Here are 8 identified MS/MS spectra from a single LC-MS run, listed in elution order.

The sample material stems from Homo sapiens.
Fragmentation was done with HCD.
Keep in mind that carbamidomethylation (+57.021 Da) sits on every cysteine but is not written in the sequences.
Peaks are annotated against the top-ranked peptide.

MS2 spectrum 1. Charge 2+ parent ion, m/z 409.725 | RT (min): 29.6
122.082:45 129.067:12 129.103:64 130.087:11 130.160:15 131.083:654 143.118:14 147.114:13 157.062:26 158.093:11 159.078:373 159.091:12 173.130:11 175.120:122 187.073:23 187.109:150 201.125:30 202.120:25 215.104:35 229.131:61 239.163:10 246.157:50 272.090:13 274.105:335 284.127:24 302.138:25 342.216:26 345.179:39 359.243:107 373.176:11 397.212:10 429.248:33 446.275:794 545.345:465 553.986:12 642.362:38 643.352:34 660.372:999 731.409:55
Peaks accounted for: 175.120 -> y1 +R; 246.157 -> y2 +A; 359.243 -> y3 +L; 446.275 -> y4 +S; 545.345 -> y5 +V; 660.372 -> y6 +D; 731.409 -> y7 +A; 159.078 -> b2 +SA; 274.105 -> b3 +D; 373.176 -> b4 +V; 158.093 -> y1-NH3; 229.131 -> y2-NH3; 342.216 -> y3-NH3; 429.248 -> y4-NH3; 642.362 -> y6-H2O; 131.083 -> a2; 345.179 -> a4; 173.130 -> int(SL-CO); 187.073 -> int(AD); 187.109 -> int(VS); 201.125 -> int(SL); 215.104 -> int(DV); 284.127 -> int(DVS-H2O); 302.138 -> int(DVS)
Top candidate: SADVSLAR
Confidence: 0.99

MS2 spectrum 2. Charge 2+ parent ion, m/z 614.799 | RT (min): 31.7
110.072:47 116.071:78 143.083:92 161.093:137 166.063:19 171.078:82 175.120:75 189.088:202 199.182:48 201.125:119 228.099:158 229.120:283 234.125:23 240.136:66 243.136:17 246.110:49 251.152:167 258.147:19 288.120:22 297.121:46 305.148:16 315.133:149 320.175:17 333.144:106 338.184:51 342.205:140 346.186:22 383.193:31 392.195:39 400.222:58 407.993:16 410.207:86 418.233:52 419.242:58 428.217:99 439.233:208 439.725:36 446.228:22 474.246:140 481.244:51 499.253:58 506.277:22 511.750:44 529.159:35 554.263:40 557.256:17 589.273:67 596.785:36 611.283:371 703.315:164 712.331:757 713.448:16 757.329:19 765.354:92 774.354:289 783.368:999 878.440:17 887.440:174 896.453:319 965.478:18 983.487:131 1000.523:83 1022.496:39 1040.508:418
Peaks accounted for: 175.120 -> y1 +R; 439.233 -> y3 +YT; 554.263 -> y4 +D; 611.283 -> y5 +G; 712.331 -> y6 +T; 783.368 -> y7 +A; 896.453 -> y8 +L; 983.487 -> y9 +S; 1040.508 -> y10 +G; 189.088 -> b2 +ST; 246.110 -> b3 +G; 333.144 -> b4 +S; 446.228 -> b5 +L; 765.354 -> y7-H2O; 878.440 -> y8-H2O; 439.725 -> y8-H2O++; 965.478 -> y9-H2O; 1022.496 -> y10-H2O; 511.750 -> y10-H2O++; 171.078 -> b2-H2O; 228.099 -> b3-H2O; 315.133 -> b4-H2O; 428.217 -> b5-H2O; 499.253 -> b6-H2O; 161.093 -> a2; 305.148 -> a4; 418.233 -> a5; 201.125 -> int(SL); 240.136 -> int(GSL-H2O); 258.147 -> int(GSL)
Top candidate: STGSLATGDYTR
Confidence: 0.99

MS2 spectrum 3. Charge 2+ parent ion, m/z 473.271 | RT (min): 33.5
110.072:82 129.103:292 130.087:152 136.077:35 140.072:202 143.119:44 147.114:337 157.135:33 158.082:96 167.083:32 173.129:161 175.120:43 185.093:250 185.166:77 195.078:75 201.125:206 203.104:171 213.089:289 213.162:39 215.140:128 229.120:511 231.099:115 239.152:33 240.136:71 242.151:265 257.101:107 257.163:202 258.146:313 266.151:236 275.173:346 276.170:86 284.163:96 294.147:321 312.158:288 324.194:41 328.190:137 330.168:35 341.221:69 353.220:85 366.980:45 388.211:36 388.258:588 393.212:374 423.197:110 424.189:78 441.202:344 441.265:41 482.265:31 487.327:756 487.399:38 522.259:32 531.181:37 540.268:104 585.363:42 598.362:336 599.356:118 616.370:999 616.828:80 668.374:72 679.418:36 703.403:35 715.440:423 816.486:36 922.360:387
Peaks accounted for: 147.114 -> y1 +K; 275.173 -> y2 +Q; 388.258 -> y3 +L; 487.327 -> y4 +V; 616.370 -> y5 +E; 715.440 -> y6 +V; 816.486 -> y7 +T; 231.099 -> b2 +ET; 330.168 -> b3 +V; 129.103 -> y1-H2O; 130.087 -> y1-NH3; 257.163 -> y2-H2O; 258.146 -> y2-NH3; 598.362 -> y5-H2O; 213.089 -> b2-H2O; 312.158 -> b3-H2O; 441.202 -> b4-H2O; 540.268 -> b5-H2O; 203.104 -> a2; 173.129 -> int(TV-CO); 185.166 -> int(VL-CO); 201.125 -> int(TV); 213.162 -> int(VL); 229.120 -> int(VE); 242.151 -> int(LQ); 328.190 -> int(VEV); 341.221 -> int(VLQ)
Top candidate: ETVEVLQK
Confidence: 0.99

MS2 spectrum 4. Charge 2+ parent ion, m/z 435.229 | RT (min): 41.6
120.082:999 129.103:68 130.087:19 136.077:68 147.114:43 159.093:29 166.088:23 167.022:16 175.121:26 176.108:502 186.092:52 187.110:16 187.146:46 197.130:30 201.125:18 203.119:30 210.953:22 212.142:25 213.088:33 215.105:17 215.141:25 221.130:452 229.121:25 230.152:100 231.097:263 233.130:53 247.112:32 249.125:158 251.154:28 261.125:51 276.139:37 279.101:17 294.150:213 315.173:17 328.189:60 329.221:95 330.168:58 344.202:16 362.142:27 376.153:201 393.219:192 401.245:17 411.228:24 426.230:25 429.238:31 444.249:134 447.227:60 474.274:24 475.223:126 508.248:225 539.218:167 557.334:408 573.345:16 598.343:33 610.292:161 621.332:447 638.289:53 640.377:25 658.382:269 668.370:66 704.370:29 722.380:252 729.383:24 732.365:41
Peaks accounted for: 147.114 -> y1 +K; 294.150 -> y2 +M(+15.99); 393.219 -> y3 +V; 508.248 -> y4 +D; 621.332 -> y5 +L; 722.380 -> y6 +T; 249.125 -> b2 +FT; 129.103 -> y1-H2O; 130.087 -> y1-NH3; 230.152 -> y2-CH4SO; 276.139 -> y2-H2O; 329.221 -> y3-CH4SO; 444.249 -> y4-CH4SO; 557.334 -> y5-CH4SO; 658.382 -> y6-CH4SO; 704.370 -> y6-H2O; 344.202 -> b3-H2O; 221.130 -> a2; 187.110 -> int(DV-CO); 187.146 -> int(TL-CO); 197.130 -> int(TL-H2O); 201.125 -> int(LD-CO); 215.105 -> int(DV); 215.141 -> int(TL); 229.121 -> int(LD); 247.112 -> int(VM(+15.99)); 328.189 -> int(LDV); 330.168 -> int(TLD); 362.142 -> int(DVM(+15.99)); 429.238 -> int(TLDV); 475.223 -> int(LDVM(+15.99)); 120.082 -> immonium F
Top candidate: FTLDVM(+15.99)K
Confidence: 0.99

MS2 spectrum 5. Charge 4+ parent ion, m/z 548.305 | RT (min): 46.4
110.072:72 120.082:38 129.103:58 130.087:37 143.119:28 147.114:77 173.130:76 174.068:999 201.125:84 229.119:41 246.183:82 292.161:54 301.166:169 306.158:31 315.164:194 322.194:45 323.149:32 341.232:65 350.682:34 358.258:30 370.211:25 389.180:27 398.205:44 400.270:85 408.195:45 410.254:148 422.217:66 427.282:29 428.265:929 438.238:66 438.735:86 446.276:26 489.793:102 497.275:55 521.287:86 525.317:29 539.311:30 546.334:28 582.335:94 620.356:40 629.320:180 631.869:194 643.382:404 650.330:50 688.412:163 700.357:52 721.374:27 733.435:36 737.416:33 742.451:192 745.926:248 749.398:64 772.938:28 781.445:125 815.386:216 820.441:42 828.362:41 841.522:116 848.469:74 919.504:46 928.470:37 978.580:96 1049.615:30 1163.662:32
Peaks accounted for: 147.114 -> y1 +K; 246.183 -> y2 +V; 173.130 -> y3++ +V; 546.334 -> y6 +GSG; 643.382 -> y7 +P; 322.194 -> y7++; 742.451 -> y8 +V; 841.522 -> y9 +V; 978.580 -> y10 +H; 489.793 -> y10++; 1049.615 -> y11 +A; 525.317 -> y11++; 1163.662 -> y12 +N; 582.335 -> y12++; 631.869 -> y13++ +V; 688.412 -> y14++ +L; 745.926 -> y15++ +D; 781.445 -> y16++ +A; 129.103 -> y1-H2O; 130.087 -> y1-NH3; 737.416 -> y15-NH3++; 772.938 -> y16-NH3++; 323.149 -> int(NAH); 398.205 -> int(PGSGV); 422.217 -> int(VNAH); 497.275 -> int(PGSGVV); 110.072 -> immonium H
Top candidate: (+43.01)-KIASWADLVNAHVVPGSGVVK
Confidence: 0.90

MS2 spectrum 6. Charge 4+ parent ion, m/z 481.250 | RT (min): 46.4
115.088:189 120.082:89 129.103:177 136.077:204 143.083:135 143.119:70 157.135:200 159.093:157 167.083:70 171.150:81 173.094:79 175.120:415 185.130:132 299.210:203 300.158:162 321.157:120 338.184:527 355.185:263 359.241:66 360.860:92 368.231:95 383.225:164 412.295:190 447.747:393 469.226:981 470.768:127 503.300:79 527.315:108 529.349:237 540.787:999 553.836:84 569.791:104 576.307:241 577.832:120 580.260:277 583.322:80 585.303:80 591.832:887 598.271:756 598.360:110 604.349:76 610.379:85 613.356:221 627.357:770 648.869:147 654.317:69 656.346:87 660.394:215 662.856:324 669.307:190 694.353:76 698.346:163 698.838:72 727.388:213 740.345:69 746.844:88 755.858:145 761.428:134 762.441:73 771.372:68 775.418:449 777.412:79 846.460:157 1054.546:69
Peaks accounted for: 175.120 -> y1 +R; 338.184 -> y2 +Y; 469.226 -> y3 +M; 598.271 -> y4 +E; 669.307 -> y5 +A; 740.345 -> y6 +A; 569.791 -> y9++ +RLE; 698.346 -> y12++ +AAD; 470.768 -> b9++; 527.315 -> b10++ +L; 591.832 -> b11++ +E; 627.357 -> b12++ +A; 321.157 -> y2-NH3; 580.260 -> y4-H2O; 654.317 -> y11-NH3++; 583.322 -> b11-NH3++; 115.088 -> int(AA-CO); 143.083 -> int(AA); 136.077 -> immonium Y
Top candidate: RGIISAADRLEAAEMYR
Confidence: 0.90

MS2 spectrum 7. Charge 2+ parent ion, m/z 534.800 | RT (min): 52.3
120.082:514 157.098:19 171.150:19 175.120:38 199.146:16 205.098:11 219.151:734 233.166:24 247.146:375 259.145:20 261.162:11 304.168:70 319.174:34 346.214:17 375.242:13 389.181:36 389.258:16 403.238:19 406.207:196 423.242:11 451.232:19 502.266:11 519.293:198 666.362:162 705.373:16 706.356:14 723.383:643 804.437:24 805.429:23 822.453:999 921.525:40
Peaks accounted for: 175.120 -> y1 +R; 319.174 -> y3 +GS; 406.207 -> y4 +S; 519.293 -> y5 +I; 666.362 -> y6 +F; 723.383 -> y7 +G; 822.453 -> y8 +V; 921.525 -> y9 +V; 247.146 -> b2 +FV; 346.214 -> b3 +V; 403.238 -> b4 +G; 389.181 -> y4-NH3; 502.266 -> y5-NH3; 705.373 -> y7-H2O; 706.356 -> y7-NH3; 804.437 -> y8-H2O; 805.429 -> y8-NH3; 219.151 -> a2; 375.242 -> a4; 157.098 -> int(VG); 171.150 -> int(VV-CO); 199.146 -> int(VV); 205.098 -> int(GF); 233.166 -> int(FI-CO); 261.162 -> int(FI); 304.168 -> int(VGF); 120.082 -> immonium F
Top candidate: FVVGFISGSR
Confidence: 0.99

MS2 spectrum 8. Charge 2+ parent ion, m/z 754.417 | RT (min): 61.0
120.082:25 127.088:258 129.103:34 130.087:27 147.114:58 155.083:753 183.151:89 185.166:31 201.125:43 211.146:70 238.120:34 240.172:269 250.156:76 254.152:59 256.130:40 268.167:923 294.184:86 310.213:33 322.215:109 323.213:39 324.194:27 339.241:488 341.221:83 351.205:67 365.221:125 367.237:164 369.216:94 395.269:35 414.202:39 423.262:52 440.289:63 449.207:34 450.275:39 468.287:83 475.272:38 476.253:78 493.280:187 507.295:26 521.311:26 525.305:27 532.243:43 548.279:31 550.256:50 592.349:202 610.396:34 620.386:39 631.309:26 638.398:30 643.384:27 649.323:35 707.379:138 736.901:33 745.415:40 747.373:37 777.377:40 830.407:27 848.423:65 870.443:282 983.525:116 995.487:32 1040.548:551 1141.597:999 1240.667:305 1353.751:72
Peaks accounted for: 147.114 -> y1 +K; 294.184 -> y2 +F; 365.221 -> y3 +A; 493.280 -> y4 +Q; 592.349 -> y5 +V; 707.379 -> y6 +D; 870.443 -> y7 +Y; 983.525 -> y8 +L; 1040.548 -> y9 +G; 1141.597 -> y10 +T; 1240.667 -> y11 +V; 1353.751 -> y12 +L; 155.083 -> b2 +GP; 268.167 -> b3 +L; 367.237 -> b4 +V; 468.287 -> b5 +T; 525.305 -> b6 +G; 638.398 -> b7 +L; 129.103 -> y1-H2O; 130.087 -> y1-NH3; 475.272 -> y4-H2O; 476.253 -> y4-NH3; 250.156 -> b3-H2O; 450.275 -> b5-H2O; 507.295 -> b6-H2O; 620.386 -> b7-H2O; 127.088 -> a2; 240.172 -> a3; 339.241 -> a4; 440.289 -> a5; 610.396 -> a7; 745.415 -> precursor-H2O++; 183.151 -> int(PL-CO); 201.125 -> int(VT); 211.146 -> int(PL); 310.213 -> int(PLV); 414.202 -> int(DVQA); 449.207 -> int(GLYD); 120.082 -> immonium F
Top candidate: GPLVTGLYDVQAFK
Confidence: 0.99